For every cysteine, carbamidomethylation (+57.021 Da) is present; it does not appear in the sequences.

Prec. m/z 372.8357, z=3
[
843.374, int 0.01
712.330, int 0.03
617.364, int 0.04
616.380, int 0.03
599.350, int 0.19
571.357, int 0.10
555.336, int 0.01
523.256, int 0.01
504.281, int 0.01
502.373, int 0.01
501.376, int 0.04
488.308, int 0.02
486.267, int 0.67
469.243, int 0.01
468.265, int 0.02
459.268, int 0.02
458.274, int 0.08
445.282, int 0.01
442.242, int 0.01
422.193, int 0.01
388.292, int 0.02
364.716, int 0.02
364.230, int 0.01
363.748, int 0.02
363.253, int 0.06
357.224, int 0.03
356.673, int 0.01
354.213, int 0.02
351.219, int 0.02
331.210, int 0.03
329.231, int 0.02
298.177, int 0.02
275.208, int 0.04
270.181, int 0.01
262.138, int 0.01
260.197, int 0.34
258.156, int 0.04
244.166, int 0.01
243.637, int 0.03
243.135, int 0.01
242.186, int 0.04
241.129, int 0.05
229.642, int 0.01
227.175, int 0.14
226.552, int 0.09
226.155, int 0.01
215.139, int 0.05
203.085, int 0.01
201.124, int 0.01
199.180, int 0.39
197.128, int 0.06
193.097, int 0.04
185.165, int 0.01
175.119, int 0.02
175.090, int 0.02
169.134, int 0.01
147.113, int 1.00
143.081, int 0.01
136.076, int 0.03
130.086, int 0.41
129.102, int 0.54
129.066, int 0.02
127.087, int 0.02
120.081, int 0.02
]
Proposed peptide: MAAMDEHGVR
Confidence: 60%
Neutral mass: 1115.485 Da
Peak annotations: [(712.330, "y6"), (331.210, "y3"), (175.090, "a2"), (468.265, "y4"), (175.119, "y1"), (356.673, "y6++"), (422.193, "y7++"), (843.374, "y7"), (203.085, "b2")]

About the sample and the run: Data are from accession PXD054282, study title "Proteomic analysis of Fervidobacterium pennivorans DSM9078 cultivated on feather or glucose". organism=Fervidobacterium pennivorans DSM 9078. Sample conditions: strain: DSM 9078; genome: CP003260. Digested with trypsin. Data were collected on Orbitrap Exploris 480.